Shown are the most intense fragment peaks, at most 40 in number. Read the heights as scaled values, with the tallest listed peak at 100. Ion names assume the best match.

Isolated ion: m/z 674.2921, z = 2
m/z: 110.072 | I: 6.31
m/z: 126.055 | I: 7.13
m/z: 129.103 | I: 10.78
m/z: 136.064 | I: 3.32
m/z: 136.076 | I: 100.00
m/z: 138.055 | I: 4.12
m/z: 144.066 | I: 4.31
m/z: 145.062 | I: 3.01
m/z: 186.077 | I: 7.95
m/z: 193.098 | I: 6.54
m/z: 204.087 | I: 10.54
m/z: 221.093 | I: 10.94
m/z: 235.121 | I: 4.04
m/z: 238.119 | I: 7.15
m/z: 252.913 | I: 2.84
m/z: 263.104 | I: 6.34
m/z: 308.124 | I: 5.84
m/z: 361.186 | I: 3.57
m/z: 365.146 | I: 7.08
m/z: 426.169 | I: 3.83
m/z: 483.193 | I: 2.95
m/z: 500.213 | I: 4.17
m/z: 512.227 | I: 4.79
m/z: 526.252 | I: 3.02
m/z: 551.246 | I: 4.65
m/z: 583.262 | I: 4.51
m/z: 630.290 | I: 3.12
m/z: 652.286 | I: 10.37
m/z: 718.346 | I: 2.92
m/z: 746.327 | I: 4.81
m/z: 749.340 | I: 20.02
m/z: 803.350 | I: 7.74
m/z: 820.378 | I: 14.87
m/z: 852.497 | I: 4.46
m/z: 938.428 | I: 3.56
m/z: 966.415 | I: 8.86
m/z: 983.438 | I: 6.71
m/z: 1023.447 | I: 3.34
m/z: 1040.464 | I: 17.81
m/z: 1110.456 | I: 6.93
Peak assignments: y2 (238.119); y6 (652.286); y7 (749.340); y8 (820.378); y9 (983.438); y10 (1040.464); b2 (145.062); b3 (308.124); b4 (365.146); b11 (1110.456); internal GY-CO (193.098); internal GY (221.093); internal PH (235.121); internal PHGGY (512.227); Imm-H (110.072); Imm-Y (136.076)
Putative peptide: SGYGYAPHGGYYG-[Amidated] (0.99)
Modifications: amidation on the C-terminus; Calculated monoisotopic mass: 1346.5680 Da; Precursor error: +1.2 ppm; Share of listed intensity explained: 65%; Bonds covered: 7 of 12; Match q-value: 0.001; Observed mass: 1346.570 Da; Residues the ladder does not order: S1-G2, H8-Y11, Y12-G13

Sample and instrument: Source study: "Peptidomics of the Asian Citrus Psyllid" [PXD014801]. The sample was obtained from Diaphorina citri. Digestion protocol: none (no protease). Spectra from Orbitrap Fusion Lumos.